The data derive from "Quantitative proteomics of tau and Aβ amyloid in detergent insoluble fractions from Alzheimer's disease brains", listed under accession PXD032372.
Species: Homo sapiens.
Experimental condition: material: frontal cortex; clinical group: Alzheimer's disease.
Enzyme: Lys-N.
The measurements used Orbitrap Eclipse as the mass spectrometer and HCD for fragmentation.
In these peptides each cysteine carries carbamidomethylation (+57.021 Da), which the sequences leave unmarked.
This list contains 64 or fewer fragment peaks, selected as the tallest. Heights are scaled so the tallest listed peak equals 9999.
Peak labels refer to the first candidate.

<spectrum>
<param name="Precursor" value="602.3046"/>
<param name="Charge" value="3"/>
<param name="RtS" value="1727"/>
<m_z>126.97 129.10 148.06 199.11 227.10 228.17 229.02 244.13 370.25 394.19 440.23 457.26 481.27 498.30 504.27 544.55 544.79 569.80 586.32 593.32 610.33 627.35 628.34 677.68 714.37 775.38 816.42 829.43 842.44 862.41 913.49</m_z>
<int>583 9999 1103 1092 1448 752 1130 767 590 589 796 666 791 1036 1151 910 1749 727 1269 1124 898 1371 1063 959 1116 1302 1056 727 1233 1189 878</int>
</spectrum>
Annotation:
- 148.06: y1+
- 504.27: y4+
- 775.38: y7+
- 862.41: y8+
- 370.25: b3+
- 498.30: b4+
- 627.35: b5+
- 714.37: b6+
- 842.44: b7+
- 829.43: b15++
- 586.32: y5-NH3+
- 481.27: b4-NH3+
- 610.33: b5-NH3+
ID: KQLQESQTSGDVKVEE (0.99)
Modified residues: none; Calculated mass: 1803.8850 Da; From protein: Dystonin (DST, Q03001); Species: Homo sapiens